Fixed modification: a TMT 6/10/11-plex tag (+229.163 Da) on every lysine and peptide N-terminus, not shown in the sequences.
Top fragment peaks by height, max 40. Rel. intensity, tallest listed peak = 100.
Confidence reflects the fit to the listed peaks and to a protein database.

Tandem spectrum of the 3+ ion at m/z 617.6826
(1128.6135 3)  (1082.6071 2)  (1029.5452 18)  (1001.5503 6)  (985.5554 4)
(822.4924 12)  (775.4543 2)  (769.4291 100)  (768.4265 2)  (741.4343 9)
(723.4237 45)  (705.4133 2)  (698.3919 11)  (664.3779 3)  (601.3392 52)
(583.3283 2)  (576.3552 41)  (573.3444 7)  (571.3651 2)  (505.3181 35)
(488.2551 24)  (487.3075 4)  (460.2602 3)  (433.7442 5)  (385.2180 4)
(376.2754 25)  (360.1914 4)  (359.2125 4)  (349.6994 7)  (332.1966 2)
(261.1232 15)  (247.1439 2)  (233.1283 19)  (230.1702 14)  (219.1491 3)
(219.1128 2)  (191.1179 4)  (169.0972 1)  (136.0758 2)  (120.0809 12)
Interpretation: EEIPAPYVFAEK (99%)
Modified residues: only the fixed ones
Theoretical neutral mass: 1850.0231 Da
Precursor error: +1.5 ppm
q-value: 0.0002
From protein: Mitochondrial proton/calcium exchanger protein (Letm1, P91927)
Location: 523-534
Organism: Drosophila melanogaster
Neutral mass: 1850.026 Da
Residues the ladder does not order: none
Assigned peaks:
120.0809	immonium F
136.0758	immonium Y
169.0972	PA internal
191.1179	FA-CO internal
219.1128	FA internal
219.1491	VF-CO internal
230.1702	whole tag
233.1283	PY-CO internal
247.1439	VF internal
261.1232	PY internal
359.2125	b1
360.1914	PYV internal
376.2754	y1
460.2602	a2
487.3075	y2-H2O
488.2551	b2
505.3181	y2
573.3444	a3
576.3552	y3
583.3283	b3-H2O
601.3392	b3
698.3919	b4
705.4133	y4-H2O
723.4237	y4
741.4343	a5
769.4291	b5
822.4924	y5
985.5554	y6
1001.5503	a7
1029.5452	b7
1082.6071	y7
1128.6135	b8

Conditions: Sample organism: Drosophila melanogaster. Experimental condition: run type: fraction series; strain: w1118; material: thorax (skeletal muscle), male; mixed conditions: age 1 week and 8 weeks; fraction: 14. Enzyme: trypsin. The measurements used Orbitrap Fusion as the mass spectrometer and HCD for fragmentation.